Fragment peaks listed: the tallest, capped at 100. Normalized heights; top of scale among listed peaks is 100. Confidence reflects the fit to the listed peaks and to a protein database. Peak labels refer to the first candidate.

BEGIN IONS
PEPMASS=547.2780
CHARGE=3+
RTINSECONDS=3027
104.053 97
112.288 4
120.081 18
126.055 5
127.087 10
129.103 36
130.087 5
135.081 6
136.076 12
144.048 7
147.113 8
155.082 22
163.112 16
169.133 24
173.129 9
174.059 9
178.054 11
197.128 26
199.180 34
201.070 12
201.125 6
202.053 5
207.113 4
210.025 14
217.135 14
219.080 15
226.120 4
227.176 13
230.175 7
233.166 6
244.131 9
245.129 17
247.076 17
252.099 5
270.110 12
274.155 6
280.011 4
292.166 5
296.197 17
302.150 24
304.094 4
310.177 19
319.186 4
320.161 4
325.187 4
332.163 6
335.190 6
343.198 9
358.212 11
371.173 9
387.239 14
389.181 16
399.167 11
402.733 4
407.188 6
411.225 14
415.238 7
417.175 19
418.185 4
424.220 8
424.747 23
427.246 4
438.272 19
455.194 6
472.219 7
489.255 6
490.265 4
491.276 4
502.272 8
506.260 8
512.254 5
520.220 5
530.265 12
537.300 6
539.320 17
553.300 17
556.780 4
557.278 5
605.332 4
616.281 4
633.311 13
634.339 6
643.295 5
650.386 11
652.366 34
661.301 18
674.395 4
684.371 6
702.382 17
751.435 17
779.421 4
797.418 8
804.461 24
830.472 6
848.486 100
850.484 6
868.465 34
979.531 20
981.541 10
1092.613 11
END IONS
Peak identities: 147.113 is y1 +K; 310.177 is y2 +Y; 438.272 is y3 +K; 553.300 is y4 +D; 652.366 is y5 +V; 751.435 is y6 +V; 848.486 is y7 +P; 424.747 is y7^2; 979.531 is y8 +M; 490.265 is y8^2; 1092.613 is y9 +I; 247.076 is b2 +MD; 304.094 is b3 +G; 661.301 is b6 +PFI; 129.103 is y1-H2O; 130.087 is y1-NH3; 292.166 is y2-H2O; 830.472 is y7-H2O; 643.295 is b6-H2O; 219.080 is a2; 633.311 is a6; 270.110 is int. DGP; 296.197 is int. PVV; 302.150 is int. GPF; 343.198 is int. VDK; 358.212 is int. PFI; 411.225 is int. PVVD; 417.175 is int. DGPF; 489.255 is int. PFIM; 506.260 is int. VDKY; 539.320 is int. PVVDK; 702.382 is int. PVVDKY; 104.053 is immonium M; 120.081 is immonium F; 136.076 is immonium Y
Best candidate: MDGPFIMPVVDKYK
How sure: 0.99
Modifications: none
Elemental formula: C76H118N16O20S2
Calculated monoisotopic mass: 1638.8150 Da
Precursor mass error: -1.7 ppm
Bond coverage: 11 of 13
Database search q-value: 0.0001
Probably co-isolated: LLAM[+15.9949]LLNYK, charge 2, m/z 547.82; its peaks: 227.176 is b2; 424.220 is y3; 537.300 is y4; 650.386 is y5; 797.418 is y6; 868.465 is y7; 981.541 is y8

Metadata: Enzyme: trypsin. Peptides were fragmented with HCD and the spectra were recorded on Q Exactive.